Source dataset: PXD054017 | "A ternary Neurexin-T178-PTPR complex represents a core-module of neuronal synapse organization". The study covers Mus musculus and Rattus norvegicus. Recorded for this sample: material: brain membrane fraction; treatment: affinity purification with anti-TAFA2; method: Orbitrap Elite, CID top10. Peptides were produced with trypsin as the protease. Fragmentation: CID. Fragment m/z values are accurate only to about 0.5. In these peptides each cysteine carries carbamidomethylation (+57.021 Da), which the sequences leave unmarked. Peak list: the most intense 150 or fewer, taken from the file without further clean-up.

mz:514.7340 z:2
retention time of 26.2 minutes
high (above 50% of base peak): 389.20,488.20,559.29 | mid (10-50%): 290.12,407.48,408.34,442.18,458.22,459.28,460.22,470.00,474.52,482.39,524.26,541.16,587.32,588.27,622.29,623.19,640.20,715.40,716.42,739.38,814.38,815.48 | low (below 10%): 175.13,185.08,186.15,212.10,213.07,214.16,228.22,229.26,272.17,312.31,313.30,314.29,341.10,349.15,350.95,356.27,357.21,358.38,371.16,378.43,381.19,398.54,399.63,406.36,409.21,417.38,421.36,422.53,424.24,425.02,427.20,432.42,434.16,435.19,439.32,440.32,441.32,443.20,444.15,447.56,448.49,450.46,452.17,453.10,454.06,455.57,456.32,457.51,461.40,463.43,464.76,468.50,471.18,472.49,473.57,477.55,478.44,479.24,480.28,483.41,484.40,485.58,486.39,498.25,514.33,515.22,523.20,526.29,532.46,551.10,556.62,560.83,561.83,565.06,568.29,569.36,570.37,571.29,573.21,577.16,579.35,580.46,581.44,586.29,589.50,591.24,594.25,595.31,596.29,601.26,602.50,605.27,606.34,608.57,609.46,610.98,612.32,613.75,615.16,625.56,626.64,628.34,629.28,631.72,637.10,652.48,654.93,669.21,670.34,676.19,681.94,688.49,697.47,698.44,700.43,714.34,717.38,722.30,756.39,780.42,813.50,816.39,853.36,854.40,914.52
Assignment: NDE(-h2o)EAVVDR
Estimated probability: 40%
Close rivals: ND(-h2o)EEAVVDR, 30%; NDEE(-h2o)AVVDR, 20%
The doubt is over which residue is modified.
Observed mass: 1027.453 Da
Annotated peaks (top candidate):
* 389.20 = y3
* 559.29 = y5
* 488.20 = y4
* 640.20 = b6
* 470.00 = b4
* 541.16 = b5
* 442.18 = a4
* 290.12 = y2
* 623.19 = b6-NH3
* 622.29 = b6-H2O
* 739.38 = b7
* 213.07 = b2-NH3
* 452.17 = b4-H2O
* 523.20 = b5-H2O
* 175.13 = y1
* 341.10 = b3
* 722.30 = b7-NH3
* 670.34 = y6-H2O
* 854.40 = b8